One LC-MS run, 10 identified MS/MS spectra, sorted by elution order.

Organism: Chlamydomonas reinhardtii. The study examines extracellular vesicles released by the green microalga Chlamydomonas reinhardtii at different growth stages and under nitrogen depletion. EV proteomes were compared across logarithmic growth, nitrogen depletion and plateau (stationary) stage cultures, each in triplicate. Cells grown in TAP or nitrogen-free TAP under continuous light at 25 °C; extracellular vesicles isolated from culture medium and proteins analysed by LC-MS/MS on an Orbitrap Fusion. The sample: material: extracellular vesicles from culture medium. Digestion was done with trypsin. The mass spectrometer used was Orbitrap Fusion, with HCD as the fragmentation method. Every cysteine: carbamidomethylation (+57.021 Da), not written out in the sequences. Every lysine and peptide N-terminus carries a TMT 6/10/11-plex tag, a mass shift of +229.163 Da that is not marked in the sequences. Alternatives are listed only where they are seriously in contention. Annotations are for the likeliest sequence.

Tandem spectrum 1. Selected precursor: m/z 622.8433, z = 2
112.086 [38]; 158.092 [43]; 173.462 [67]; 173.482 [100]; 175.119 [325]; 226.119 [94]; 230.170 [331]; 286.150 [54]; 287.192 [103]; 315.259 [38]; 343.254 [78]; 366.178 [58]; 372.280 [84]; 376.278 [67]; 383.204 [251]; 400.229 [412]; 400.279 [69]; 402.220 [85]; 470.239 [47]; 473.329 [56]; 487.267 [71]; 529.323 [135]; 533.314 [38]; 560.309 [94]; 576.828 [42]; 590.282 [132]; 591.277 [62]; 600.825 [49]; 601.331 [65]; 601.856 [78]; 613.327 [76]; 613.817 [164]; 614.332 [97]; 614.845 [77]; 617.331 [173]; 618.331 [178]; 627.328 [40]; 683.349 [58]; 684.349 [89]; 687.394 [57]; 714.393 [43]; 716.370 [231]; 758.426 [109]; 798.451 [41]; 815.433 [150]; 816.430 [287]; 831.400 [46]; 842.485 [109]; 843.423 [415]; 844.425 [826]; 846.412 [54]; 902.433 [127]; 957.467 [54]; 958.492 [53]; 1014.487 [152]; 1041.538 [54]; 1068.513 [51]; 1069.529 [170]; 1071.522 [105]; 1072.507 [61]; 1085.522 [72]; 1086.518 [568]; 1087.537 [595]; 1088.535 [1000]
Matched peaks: 112.09 immonium R-NH3, 158.09 y1-NH3, 175.12 y1, 230.17 intact tag, 315.26 a1, 343.25 b1, 470.24 y5-NH3, 487.27 y5, 529.32 b3, 614.33 prec-NH3²⁺, 687.39 b5, 716.37 y8, 758.43 b6, 831.40 y9, 902.43 y10
Possible identities:
1. LADGTAPGTGR	0.90
Mods: only the fixed ones; Measured neutral mass: 1243.672 Da
Probably co-isolated: GLCGPEPQR (2+, m/z 621.83): 400.23 y3, 400.28 b2, 560.31 b3, 617.33 b4, 683.35 y6, 843.42 b6

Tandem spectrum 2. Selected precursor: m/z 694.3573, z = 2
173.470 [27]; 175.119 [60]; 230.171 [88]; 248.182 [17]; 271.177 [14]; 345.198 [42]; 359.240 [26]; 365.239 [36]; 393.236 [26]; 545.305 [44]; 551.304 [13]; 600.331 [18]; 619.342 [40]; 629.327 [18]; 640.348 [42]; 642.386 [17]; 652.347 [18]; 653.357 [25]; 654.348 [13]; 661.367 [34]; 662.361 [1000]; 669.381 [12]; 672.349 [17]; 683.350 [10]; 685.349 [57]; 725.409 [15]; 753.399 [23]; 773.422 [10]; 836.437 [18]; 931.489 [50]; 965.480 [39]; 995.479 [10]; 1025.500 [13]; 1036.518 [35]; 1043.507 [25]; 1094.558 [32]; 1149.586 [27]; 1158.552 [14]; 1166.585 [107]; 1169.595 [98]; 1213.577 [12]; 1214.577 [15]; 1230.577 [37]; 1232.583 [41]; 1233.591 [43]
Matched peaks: 175.12 y1, 230.17 intact tag, 271.18 y2-NH3, 359.24 y3, 365.24 a1, 393.24 b1, 551.30 b3, 652.35 b4, 662.36 prec-CH4SO²⁺, 685.35 prec-H2O²⁺, 725.41 a5, 753.40 b5, 836.44 b6-CH4SO, 931.49 y9-CH4SO, 965.48 b7-CH4SO, 995.48 y9, 1036.52 b8-CH4SO
Possible identities:
1. YGTTTM[+15.9949]EALR	0.90
Mods: oxidation on M6; Measured neutral mass: 1386.700 Da

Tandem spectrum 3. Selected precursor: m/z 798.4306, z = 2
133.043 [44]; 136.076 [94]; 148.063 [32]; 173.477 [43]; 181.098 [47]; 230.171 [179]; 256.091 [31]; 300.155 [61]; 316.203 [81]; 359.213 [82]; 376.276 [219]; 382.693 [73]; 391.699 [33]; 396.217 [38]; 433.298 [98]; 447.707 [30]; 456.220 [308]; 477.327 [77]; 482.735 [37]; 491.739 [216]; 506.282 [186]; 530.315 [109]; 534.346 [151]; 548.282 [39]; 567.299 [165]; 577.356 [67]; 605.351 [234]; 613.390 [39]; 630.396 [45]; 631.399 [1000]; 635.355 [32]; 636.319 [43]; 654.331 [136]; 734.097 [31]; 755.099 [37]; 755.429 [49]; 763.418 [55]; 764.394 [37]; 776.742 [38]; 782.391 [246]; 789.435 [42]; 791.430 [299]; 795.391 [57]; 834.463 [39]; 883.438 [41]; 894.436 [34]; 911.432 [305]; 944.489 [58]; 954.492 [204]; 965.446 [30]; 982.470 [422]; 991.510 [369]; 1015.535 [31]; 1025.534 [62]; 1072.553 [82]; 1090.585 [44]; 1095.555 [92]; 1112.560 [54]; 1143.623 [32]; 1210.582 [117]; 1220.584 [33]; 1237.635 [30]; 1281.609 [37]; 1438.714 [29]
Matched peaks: 133.04 immonium C(cam), 230.17 intact tag, 359.21 b1, 376.28 y1, 506.28 b2, 577.36 a3, 605.35 b3, 635.36 y4, 795.39 y5, 991.51 y7, 1090.59 y8, 1220.58 b9
Possible identities:
1. EFVPVCGSDK	0.99
Mods: only the fixed ones; Measured neutral mass: 1594.847 Da
Probably co-isolated: SSYSQEALDASAYCPGTK (3+, m/z 798.40): 477.33 y2, 534.35 y3, 567.30 b3, 631.40 y4, 654.33 b4, 782.39 b5, 791.43 y5, 911.43 b6, 954.49 y6, 982.47 b7, 1025.53 y7, 1095.56 b8, 1112.56 y8, 1210.58 b9

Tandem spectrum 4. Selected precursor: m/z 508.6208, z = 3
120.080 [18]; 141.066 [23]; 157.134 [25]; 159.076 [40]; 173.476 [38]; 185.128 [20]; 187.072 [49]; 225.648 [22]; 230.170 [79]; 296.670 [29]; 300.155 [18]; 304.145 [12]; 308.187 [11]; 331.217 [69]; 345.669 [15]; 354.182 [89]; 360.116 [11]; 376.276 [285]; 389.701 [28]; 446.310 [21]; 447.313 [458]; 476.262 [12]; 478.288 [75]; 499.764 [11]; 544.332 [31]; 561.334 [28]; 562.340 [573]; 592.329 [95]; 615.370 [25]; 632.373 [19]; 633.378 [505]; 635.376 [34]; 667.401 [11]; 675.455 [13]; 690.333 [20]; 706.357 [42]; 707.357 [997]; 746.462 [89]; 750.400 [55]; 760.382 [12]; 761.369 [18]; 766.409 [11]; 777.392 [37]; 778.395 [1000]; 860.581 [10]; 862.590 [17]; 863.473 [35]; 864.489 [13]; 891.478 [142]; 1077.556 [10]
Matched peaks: 120.08 immonium F, 157.13 int AL-CO, 159.08 int DA-CO, 185.13 int AL, 187.07 int DA, 230.17 intact tag, 300.16 int DAL, 308.19 y4-H2O²⁺, 331.22 b1, 376.28 y1, 447.31 y2, 478.29 b2, 544.33 y3-H2O, 562.34 y3, 592.33 b3, 615.37 y4-H2O, 633.38 y4, 690.33 b4-NH3, 707.36 b4, 746.46 y5, 750.40 a5, 760.38 b5-H2O, 761.37 b5-NH3, 778.40 b5, 891.48 b6
Possible identities:
1. TFNDALADAK	0.99
Mods: only the fixed ones; Measured neutral mass: 1522.841 Da

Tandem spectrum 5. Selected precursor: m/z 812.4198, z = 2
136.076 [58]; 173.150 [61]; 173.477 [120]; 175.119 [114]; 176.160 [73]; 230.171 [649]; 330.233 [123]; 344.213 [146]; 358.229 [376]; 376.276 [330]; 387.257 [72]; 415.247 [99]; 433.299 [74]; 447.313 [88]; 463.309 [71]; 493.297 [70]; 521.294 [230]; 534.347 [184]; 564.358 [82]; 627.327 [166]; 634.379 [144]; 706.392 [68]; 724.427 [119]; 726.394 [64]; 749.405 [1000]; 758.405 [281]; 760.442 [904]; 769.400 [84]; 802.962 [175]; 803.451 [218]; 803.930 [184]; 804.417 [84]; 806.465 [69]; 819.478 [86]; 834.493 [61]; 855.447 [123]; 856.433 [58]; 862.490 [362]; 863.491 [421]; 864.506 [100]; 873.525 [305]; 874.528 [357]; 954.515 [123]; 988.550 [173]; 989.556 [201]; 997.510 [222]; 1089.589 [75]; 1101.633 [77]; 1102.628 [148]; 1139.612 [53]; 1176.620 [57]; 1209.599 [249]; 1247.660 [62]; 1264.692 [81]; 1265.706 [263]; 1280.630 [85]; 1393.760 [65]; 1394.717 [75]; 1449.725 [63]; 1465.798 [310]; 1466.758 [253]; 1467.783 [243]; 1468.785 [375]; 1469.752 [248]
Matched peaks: 136.08 immonium Y, 175.12 y1, 230.17 intact tag, 344.21 b1, 387.26 a2, 415.25 b2, 627.33 b4, 726.39 b5, 769.40 y6, 855.45 b6, 954.52 b7, 997.51 y8, 1209.60 y10, 1280.63 y11, 1449.73 b11
Possible identities:
1. NAPDVEVYNFAR	0.90
Mods: only the fixed ones; Measured neutral mass: 1622.825 Da
Probably co-isolated: QYLDIPESAK (2+, m/z 811.46): 376.28 y1, 447.31 y2, 521.29 b2, 534.35 y3, 634.38 b3, 749.41 b4, 760.44 y5, 862.49 b5, 873.53 y6, 988.55 y7, 1101.63 y8, 1264.69 y9

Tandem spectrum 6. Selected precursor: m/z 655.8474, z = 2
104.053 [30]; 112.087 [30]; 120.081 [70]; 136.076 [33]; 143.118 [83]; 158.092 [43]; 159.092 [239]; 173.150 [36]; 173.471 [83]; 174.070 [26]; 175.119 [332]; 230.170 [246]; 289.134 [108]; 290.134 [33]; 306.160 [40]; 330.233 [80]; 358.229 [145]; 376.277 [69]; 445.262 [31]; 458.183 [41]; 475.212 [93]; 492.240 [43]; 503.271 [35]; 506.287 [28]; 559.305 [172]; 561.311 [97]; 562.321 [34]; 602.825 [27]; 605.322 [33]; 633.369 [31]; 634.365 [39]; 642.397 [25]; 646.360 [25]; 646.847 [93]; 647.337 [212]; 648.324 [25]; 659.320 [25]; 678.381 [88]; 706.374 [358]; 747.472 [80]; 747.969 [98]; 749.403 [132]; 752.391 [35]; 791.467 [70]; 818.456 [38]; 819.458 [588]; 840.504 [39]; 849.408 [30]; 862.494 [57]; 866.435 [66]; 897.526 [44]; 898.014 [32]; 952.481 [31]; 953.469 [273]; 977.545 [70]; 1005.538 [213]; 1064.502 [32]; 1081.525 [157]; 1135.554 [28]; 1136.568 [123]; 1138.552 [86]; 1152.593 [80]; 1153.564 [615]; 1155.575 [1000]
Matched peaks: 104.05 immonium M, 112.09 immonium R-NH3, 120.08 immonium F, 158.09 y1-NH3, 159.09 immonium W, 175.12 y1, 230.17 intact tag, 289.13 y2-NH3, 306.16 y2, 330.23 a1, 358.23 b1, 445.26 b2, 475.21 y3-NH3, 492.24 y3, 559.31 b3, 605.32 y4, 646.85 prec-H2O²⁺, 647.34 prec-NH3²⁺, 678.38 a4, 706.37 b4, 752.39 y5, 791.47 a5, 819.46 b5, 849.41 y6-NH3, 866.44 y6, 953.47 y7, 977.55 a6, 1005.54 b6, 1136.57 b7
Possible identities:
1. QSNFLWMR	0.99
Mods: only the fixed ones; Measured neutral mass: 1309.680 Da

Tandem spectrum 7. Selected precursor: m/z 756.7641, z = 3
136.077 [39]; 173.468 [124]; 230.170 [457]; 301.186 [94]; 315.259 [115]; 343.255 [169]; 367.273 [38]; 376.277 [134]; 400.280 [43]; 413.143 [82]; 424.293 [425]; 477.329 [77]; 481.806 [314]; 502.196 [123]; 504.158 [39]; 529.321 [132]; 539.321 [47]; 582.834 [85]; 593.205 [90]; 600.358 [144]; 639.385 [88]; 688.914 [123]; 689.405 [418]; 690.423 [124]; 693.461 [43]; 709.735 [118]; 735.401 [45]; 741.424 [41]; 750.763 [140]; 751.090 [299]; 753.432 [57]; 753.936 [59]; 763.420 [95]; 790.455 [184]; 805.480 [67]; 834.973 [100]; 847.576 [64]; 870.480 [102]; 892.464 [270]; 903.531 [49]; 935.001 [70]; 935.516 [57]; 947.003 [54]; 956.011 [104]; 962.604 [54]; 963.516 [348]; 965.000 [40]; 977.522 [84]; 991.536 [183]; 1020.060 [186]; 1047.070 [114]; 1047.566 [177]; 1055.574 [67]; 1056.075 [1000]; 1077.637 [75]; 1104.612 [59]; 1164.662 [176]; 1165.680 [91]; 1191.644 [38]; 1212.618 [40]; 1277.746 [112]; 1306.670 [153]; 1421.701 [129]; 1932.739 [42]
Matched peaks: 136.08 immonium Y, 230.17 intact tag, 315.26 a1, 343.26 b1, 367.27 y2²⁺, 376.28 y1, 400.28 b2, 424.29 y3²⁺, 481.81 y4²⁺, 529.32 b3, 539.32 y5²⁺, 582.83 y6²⁺, 600.36 b4, 639.39 y7²⁺, 688.91 y8²⁺, 750.76 prec-H2O³⁺, 751.09 prec-NH3³⁺, 753.43 y9²⁺, 753.94 y9²⁺ 13C, 763.42 b5, 834.97 y10²⁺, 847.58 y3, 870.48 y11²⁺, 892.46 b6, 935.00 y12²⁺, 947.00 b13²⁺, 962.60 y4, 963.52 y13²⁺, 991.54 b7, 1077.64 y5, 1104.61 b8, 1164.66 y6, 1191.64 b9, 1277.75 y7, 1306.67 b10, 1421.70 b11
Possible identities:
1. IGEAYEVLSDDNKK	0.99
Mods: only the fixed ones; Measured neutral mass: 2267.270 Da

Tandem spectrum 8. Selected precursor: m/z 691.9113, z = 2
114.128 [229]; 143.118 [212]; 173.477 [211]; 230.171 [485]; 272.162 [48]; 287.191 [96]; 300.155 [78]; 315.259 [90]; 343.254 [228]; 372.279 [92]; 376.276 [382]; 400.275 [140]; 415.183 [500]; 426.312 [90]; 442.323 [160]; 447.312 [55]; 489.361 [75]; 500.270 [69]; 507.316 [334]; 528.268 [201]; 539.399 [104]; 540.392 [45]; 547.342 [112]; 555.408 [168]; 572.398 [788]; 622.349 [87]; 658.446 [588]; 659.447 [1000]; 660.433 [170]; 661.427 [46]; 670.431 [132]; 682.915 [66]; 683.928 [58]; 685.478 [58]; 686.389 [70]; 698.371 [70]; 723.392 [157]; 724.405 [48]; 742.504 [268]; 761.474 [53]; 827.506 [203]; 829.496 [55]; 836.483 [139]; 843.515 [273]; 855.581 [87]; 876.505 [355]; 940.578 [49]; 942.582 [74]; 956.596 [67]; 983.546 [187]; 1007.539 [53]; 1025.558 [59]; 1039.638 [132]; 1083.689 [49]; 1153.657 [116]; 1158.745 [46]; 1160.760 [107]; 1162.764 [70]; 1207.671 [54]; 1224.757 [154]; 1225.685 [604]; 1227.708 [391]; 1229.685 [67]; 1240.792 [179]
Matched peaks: 230.17 intact tag, 287.19 b1, 372.28 a2, 376.28 y1, 400.28 b2, 507.32 y2, 547.34 b3, 622.35 y3, 660.43 b4, 682.92 prec-H2O²⁺, 723.39 y4, 761.47 b5, 836.48 y5, 876.51 b6, 983.55 y6, 1007.54 b7
Possible identities:
1. GIFLTDMK	0.99
Mods: only the fixed ones; Measured neutral mass: 1381.808 Da

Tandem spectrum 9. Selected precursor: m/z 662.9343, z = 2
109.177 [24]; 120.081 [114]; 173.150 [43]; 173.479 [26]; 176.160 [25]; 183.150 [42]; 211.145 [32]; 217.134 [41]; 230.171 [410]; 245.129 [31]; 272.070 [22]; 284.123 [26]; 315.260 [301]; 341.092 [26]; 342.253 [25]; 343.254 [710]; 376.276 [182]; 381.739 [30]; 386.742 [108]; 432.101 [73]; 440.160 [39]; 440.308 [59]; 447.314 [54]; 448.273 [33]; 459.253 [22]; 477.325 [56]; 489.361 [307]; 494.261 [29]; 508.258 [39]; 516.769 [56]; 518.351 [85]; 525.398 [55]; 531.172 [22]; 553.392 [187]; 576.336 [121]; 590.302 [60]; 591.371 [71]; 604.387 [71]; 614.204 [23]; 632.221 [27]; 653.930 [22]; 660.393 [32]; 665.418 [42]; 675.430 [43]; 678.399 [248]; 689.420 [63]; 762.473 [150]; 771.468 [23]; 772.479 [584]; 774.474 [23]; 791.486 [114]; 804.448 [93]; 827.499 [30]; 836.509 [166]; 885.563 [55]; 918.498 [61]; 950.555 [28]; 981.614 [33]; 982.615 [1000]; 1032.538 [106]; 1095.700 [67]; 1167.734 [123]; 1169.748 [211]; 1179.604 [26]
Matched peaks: 183.15 int PL-CO, 211.15 int PL, 230.17 intact tag, 284.12 int PAD, 315.26 a1, 343.25 b1, 376.28 y1, 386.74 y5²⁺, 440.31 b2, 489.36 y2, 494.26 int PLPAD, 525.40 a3, 553.39 b3, 604.39 y3, 653.93 prec-H2O²⁺, 675.43 y4, 772.48 y5, 836.51 b6, 885.56 y6, 982.62 y7
Possible identities:
1. LPLPADLK	0.99
Mods: only the fixed ones; Measured neutral mass: 1323.854 Da

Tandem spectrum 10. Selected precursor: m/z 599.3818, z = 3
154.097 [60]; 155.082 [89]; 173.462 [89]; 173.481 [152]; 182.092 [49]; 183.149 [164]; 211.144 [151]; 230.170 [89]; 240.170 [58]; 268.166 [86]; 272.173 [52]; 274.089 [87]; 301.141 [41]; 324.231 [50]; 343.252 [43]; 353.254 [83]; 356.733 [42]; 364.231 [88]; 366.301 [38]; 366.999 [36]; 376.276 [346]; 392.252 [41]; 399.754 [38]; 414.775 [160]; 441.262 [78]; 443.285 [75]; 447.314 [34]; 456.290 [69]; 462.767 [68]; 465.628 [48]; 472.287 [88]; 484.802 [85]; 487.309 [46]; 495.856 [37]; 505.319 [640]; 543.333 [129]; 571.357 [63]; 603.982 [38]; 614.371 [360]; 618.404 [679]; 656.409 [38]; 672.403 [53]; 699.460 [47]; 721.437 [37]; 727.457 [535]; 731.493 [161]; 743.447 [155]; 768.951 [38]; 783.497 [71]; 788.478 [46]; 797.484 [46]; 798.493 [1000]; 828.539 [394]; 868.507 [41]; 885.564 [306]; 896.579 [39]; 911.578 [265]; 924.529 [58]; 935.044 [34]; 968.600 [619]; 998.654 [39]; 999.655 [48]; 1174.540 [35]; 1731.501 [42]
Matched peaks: 155.08 int GP, 183.15 int PL-CO, 211.14 int PL, 230.17 intact tag, 268.17 int LGP, 324.23 int PLL, 343.25 b1, 376.28 y1, 414.78 y5²⁺, 443.29 y6²⁺, 487.31 y2-H2O, 505.32 y2, 543.33 b3, 614.37 b4, 618.40 y3, 699.46 a5, 727.46 b5, 731.49 y4, 798.49 b6, 828.54 y5, 885.56 y6, 911.58 b7, 968.60 b8, 998.65 y7, 999.66 y7 13C
Possible identities:
1. LAEALALGPLLEK	0.99
Mods: only the fixed ones; Measured neutral mass: 1795.124 Da